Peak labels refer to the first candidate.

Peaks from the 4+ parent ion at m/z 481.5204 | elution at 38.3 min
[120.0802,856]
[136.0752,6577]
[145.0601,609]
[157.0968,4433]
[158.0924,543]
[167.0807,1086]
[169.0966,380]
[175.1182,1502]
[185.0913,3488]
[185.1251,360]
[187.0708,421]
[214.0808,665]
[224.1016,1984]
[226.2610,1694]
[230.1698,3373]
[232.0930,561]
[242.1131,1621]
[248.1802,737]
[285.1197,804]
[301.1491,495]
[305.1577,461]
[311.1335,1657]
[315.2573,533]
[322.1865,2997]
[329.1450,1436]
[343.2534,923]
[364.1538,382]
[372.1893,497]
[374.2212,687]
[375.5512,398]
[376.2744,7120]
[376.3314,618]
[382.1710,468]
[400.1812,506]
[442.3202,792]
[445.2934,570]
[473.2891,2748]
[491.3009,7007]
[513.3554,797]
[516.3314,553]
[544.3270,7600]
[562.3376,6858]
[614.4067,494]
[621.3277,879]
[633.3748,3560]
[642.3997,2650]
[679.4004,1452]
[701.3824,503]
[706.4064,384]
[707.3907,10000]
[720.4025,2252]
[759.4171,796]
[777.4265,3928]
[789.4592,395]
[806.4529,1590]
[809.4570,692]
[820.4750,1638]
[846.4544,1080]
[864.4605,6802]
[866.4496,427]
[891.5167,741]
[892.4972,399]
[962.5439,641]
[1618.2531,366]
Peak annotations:
136.0752 → imm. Y
145.0601 → internal-SG
157.0968 → internal-GV
167.0807 → internal-PS-H2O
169.0966 → internal-AP
185.0913 → internal-PS
187.0708 → internal-AD
214.0808 → internal-SGS-H2O
224.1016 → internal-PSG-H2O
230.1698 → tag ion
232.0930 → internal-SGS
242.1131 → internal-PSG
329.1450 → internal-PSGS
374.2212 → b2
376.2744 → y1
400.1812 → internal-PSGSA
445.2934 → a3
473.2891 → b3
491.3009 → y2
516.3314 → a4
544.3270 → b4
562.3376 → y3
633.3748 → y4
707.3907 → b5
720.4025 → y5
759.4171 → y6-H2O
777.4265 → y6
820.4750 → b6
846.4544 → y7-H2O
864.4605 → y7
891.5167 → b7
962.5439 → b8
Best hit: [TMT6plex]-SGVAYIAAPSGSAADK[TMT6plex] [99%]
Modifications: a TMT 6/10/11-plex tag on the N-terminus and a TMT 6/10/11-plex tag on K16
Theoretical neutral mass: 1922.0515 Da
Explained intensity: 77%
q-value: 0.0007
Measured neutral mass: 1922.052 Da

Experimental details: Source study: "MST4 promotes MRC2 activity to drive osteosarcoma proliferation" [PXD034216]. Organism of origin: Homo sapiens. Sample details: strain: SaOS-2; material: osteosarcoma cells; tmt mix: MST4 overexpression and empty vector control, three replicates each. For digestion, trypsin was used. Acquisition details: instrument Orbitrap Fusion, fragmentation HCD.